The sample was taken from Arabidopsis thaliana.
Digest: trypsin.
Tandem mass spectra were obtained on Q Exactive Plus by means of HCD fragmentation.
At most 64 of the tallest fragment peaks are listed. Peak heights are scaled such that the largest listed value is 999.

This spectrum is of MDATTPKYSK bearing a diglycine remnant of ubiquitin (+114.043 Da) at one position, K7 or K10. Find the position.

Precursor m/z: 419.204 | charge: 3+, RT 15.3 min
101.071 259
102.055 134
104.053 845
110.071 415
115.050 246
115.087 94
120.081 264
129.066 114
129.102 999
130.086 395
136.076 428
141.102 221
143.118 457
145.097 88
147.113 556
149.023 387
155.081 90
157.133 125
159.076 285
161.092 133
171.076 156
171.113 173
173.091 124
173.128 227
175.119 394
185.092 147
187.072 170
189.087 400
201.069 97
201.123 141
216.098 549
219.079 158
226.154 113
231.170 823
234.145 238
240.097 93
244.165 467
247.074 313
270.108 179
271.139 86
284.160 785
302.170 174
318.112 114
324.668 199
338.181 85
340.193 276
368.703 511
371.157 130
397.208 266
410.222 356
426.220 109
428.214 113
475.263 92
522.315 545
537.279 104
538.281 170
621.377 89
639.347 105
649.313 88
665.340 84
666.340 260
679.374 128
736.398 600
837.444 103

So it is K7: MDATTPK(+114.04)YSK. What is seen for y1 at 147.113, y2 at 234.145 and y3 at 397.208 fits K7 and does not fit K10.

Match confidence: near certain, 99%
Peaks accounted for: 104.053 -> immonium M; 129.102 -> y1-H2O; 130.086 -> y1-NH3; 136.076 -> immonium Y; 147.113 -> y1; 219.079 -> a2; 234.145 -> y2; 247.074 -> b2; 318.112 -> b3; 368.703 -> y5^2+; 397.208 -> y3; 410.222 -> y6-H2O^2+; 639.347 -> y4; 736.398 -> y5; 837.444 -> y6